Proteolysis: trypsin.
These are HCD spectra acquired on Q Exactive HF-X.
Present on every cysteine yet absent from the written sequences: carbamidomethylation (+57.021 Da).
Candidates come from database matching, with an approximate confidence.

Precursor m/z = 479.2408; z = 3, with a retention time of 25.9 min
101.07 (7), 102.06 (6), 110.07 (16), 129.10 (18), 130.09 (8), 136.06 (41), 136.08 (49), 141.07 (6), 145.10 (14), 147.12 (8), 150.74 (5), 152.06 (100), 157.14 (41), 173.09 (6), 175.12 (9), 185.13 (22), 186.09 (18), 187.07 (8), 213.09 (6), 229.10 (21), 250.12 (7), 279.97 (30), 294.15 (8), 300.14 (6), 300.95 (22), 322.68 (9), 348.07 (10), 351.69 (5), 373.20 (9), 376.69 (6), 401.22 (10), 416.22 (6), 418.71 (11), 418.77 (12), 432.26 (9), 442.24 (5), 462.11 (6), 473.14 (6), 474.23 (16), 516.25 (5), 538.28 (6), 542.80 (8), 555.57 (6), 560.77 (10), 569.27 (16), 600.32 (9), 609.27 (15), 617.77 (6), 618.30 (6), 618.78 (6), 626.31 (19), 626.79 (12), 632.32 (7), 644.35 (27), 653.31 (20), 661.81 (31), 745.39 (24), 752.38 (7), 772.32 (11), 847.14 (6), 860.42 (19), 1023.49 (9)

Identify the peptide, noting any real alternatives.
IANNYDTPDREK, probability 0.99

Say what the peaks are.
imm E	102.06
y1-H2O	129.10
y1-NH3	130.09
imm Y	136.08
y1	147.12
a2	157.14
b2	185.13
internal-ANN	300.14
y5^2+	322.68
y6^2+	373.20
y3	432.26
y9^2+	569.27
y10-NH3^2+	617.77
y5	644.35
y11-NH3^2+	653.31
y11^2+	661.81
y6	745.39
y7	860.42
y8	1023.49

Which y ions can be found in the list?
y1, y3, y5, y6, y7, y8, y9 and y11.

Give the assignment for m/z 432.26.
m/z 432.26 corresponds to y3, i.e. the last 3 residues (REK), charge 1+.

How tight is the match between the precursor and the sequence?
The error is +18.5 ppm relative to the theoretical m/z of 479.2319.